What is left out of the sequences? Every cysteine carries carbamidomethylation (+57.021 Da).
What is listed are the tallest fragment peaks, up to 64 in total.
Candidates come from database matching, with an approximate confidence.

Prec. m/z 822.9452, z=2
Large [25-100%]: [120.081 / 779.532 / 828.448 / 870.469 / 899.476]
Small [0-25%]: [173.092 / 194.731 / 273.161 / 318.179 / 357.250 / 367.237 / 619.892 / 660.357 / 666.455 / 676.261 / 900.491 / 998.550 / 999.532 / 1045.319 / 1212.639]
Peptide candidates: {"TALFDVVAPAPITDSK": "very likely"}
Modified residues: none
Chemical formula: C75H121N17O24
Calculated mass: 1643.8770 Da
Intensity explained: 42%
Cleavages seen: 6 of 15
From protein: Metal transporter CNNM4-like (LOC113505435, A0A7E5WUF6)
Protein positions: 364-379
Taxon: Trichoplusia ni
Order not fixed by the main ion series: T1-A2, L3-F4, D5-V6, P9-A10, P11-K16
Fragment ions: 660.357 -> y6 | 828.448 -> y8 | 899.476 -> y9 | 998.550 -> y10 | 1212.639 -> y12 | 173.092 -> b2 | 120.081 -> F immonium

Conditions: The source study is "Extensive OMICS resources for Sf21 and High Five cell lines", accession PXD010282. Species listed for the study: Spodoptera frugiperda and Trichoplusia ni. Recorded for this sample: strain: High Five; material: cells; extract: tryptic peptides, high pH reversed-phase prefractionated; method: MaxQuant Andromeda peak list, HCD FTMS. Protein digestion was performed with trypsin. Fragments with a clear isotope pattern were recalculated as singly charged ions.